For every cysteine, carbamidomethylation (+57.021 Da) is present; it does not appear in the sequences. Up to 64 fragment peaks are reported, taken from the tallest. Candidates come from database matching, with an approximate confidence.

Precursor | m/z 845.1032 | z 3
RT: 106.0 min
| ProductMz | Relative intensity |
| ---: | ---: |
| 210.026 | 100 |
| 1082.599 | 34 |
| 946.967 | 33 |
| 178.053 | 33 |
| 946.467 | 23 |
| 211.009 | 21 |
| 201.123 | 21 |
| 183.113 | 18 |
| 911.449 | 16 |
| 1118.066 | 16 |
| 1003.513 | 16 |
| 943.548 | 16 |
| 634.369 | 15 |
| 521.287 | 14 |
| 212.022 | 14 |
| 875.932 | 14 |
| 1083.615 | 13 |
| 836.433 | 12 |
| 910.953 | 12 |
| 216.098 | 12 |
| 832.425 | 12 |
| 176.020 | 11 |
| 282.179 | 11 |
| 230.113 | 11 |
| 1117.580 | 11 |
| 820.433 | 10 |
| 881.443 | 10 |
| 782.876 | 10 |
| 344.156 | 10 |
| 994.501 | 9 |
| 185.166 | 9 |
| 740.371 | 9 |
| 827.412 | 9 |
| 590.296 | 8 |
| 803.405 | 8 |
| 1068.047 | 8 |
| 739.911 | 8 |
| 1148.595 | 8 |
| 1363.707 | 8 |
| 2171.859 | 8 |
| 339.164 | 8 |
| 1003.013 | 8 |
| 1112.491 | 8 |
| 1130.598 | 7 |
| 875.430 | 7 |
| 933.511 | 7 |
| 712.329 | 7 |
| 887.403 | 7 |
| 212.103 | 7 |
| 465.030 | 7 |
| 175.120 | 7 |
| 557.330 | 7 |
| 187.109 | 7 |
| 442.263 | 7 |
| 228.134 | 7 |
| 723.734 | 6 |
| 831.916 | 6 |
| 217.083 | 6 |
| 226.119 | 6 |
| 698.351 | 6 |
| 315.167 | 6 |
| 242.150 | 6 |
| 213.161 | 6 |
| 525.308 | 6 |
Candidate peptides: {"VTVTQLAASGNQGTGSQIADISMRK": 0.99}
Mods: none
Formula: C104H181N33O38S
Precursor mass error: -3.5 ppm
Intensity explained: 40%
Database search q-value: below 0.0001
Protein: UBP1-associated protein 2C (UBA2C, Q9LKA4)
Position in protein: 144-168
Organism: Arabidopsis thaliana
Order taken from the database: V1-T2, T4-Q5, N11-Q12, G13-G15, S16-Q17, A19-D20, S22-K25
Peak annotations: b(2)-H2O (183.113); b(2) (201.123); int AAS-H2O (212.103); int ASG (216.098); int AAS (230.113); b(3)-H2O (282.179); int QGTG (344.156); y(4) (521.287); y(5) (634.369); y(15)++ (803.405); y(7) (820.433); y(16)++ (831.916); y(17)++ (875.430); y(17)++ M+1 (875.932); y(18)++ (910.953); y(18)++ M+1 (911.449); y(8) (933.511); y(19)++ (946.467); y(19)++ M+1 (946.967); y(20)-NH3++ (994.501); y(20)++ (1003.013); y(20)++ M+1 (1003.513); y(22)++ (1117.580); y(10)-H2O (1130.598); y(10) (1148.595); y(13) (1363.707)

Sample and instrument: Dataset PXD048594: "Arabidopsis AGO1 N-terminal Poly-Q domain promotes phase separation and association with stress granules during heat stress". Sampled organism(s): Arabidopsis thaliana. Recorded for this sample: material: seedlings, GFP immunoprecipitate. Digestion protease: trypsin. The mass spectrometer was Q Exactive Plus.